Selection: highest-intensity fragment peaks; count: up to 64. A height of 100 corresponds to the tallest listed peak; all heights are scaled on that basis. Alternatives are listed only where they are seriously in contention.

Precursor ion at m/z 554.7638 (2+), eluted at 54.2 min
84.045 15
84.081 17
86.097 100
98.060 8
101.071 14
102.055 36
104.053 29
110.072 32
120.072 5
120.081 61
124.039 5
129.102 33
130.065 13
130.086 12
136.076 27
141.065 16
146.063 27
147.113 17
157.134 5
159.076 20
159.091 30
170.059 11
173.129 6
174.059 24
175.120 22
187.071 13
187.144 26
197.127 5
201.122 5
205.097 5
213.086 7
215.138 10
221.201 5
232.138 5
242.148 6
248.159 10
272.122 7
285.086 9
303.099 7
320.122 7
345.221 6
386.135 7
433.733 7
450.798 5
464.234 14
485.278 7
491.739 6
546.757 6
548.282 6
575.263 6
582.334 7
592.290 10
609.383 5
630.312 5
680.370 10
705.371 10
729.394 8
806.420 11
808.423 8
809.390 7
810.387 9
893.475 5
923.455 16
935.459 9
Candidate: [+42.0106]-METLQSETK
Probability correct: 99%
Theoretical neutral mass: 1107.5118 Da
Precursor mass error: +1.1 ppm
Matched intensity: 46%
Bonds covered: 7 of 8
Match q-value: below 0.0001
Order not fixed by the main ion series: S6-E7
Interpreted peaks:
* 84.045 = immonium E-H2O
* 84.081 = immonium K-NH3
* 86.097 = immonium L/I
* 101.071 = immonium Q
* 102.055 = immonium E
* 104.053 = immonium M
* 129.102 = y1-H2O
* 130.086 = y1-NH3
* 146.063 = a1
* 147.113 = y1
* 174.059 = b1
* 248.159 = y2
* 285.086 = b2-H2O
* 303.099 = b2
* 386.135 = b3-H2O
* 464.234 = y4
* 575.263 = y5-NH3
* 592.290 = y5
* 705.371 = y6
* 806.420 = y7
* 935.459 = y8

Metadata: The sample comes from Homo sapiens. GFP-Trap pull-down from transfected HEK293 lysates, on-bead trypsin/LysC digestion, C18 StageTip desalting; nanoLC (50 cm C18, 91 min gradient) on Q Exactive HF-X, data-dependent top-20 HCD, label-free quantification. Experimental condition: strain: HEK293; material: cell lysate; extract: GFP-Trap affinity pull-down. The enzyme used for digestion was trypsin. The measurements used Q Exactive HF-X as the mass spectrometer and HCD for fragmentation.